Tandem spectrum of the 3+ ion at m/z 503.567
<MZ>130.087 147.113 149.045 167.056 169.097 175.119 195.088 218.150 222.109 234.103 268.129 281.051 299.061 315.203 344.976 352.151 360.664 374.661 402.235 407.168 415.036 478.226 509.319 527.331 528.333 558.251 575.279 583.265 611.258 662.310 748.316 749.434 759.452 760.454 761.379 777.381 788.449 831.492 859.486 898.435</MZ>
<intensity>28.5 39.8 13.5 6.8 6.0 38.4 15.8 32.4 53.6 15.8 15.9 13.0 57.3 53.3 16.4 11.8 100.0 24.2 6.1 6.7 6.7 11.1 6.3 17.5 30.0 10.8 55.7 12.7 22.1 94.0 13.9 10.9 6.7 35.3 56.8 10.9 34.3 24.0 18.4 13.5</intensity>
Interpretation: HGETWHVSPSSER
Chance of being right: 99%
Chemical formula: C64H93N21O22; Calculated mass: 1507.6804 Da; Matched intensity: 36%; Cleavages seen: 7 of 12; From protein: Inactive purple acid phosphatase-like protein (KK1_019426, A0A151TCQ5); Location: 334-346; Species: Cajanus cajan; Neutral mass: 1507.679 Da
Labelled peaks:
y1: 175.119
b2: 195.088
b6++: 374.661
b4-H2O: 407.168
y4: 478.226
y5-NH3: 558.251
y5: 575.279
a5: 583.265
b5: 611.258
y6: 662.310
b6: 748.316
y7: 761.379
y8: 898.435

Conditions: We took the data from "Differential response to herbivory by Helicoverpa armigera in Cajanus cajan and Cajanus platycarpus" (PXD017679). Sample organism: Cajanus cajan. Experimental condition: material: leaf. Digested with trypsin. Data acquired on Q Exactive HF.